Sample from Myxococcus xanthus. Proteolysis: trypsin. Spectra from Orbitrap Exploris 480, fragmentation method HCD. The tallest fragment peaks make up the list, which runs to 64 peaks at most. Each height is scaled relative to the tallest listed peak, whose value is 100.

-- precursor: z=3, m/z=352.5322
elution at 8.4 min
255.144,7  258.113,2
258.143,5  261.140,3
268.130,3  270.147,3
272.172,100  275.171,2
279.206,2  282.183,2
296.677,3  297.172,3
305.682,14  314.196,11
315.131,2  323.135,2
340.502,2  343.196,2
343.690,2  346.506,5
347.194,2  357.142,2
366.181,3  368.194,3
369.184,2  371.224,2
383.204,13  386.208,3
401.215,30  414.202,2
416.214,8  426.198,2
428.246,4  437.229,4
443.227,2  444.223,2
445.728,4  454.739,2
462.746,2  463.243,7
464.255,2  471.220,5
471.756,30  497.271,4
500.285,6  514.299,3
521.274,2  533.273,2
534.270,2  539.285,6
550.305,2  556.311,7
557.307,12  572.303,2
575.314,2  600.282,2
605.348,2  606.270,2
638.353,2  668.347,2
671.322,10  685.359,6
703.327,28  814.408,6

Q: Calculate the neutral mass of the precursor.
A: It is 1054.575 Da, since (m/z − 1.00728) × 3 gives that value.

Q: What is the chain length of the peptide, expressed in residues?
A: 9 residues.

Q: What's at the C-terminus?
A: The residue is arginine (R).

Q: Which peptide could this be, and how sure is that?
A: LKEQGVEPR
Estimated probability: 99%

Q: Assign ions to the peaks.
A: y2-NH3 at 255.144 | b5-NH3^2 at 270.147 | y2 at 272.172 | int. EQG at 315.131 | b3 at 371.224 | y3-H2O at 383.204 | y3 at 401.215 | int. EQGV at 414.202 | int. KEQG at 443.227 | y8-H2O^2 at 462.746 | y8-NH3^2 at 463.243 | y8^2 at 471.756 | y4 at 500.285 | b5-NH3 at 539.285 | b5 at 556.311 | y5 at 557.307 | b6-NH3 at 638.353 | y6-NH3 at 668.347 | y6 at 685.359 | y7 at 814.408

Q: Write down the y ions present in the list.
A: y2, y3, y4, y5, y6, y7 and y8.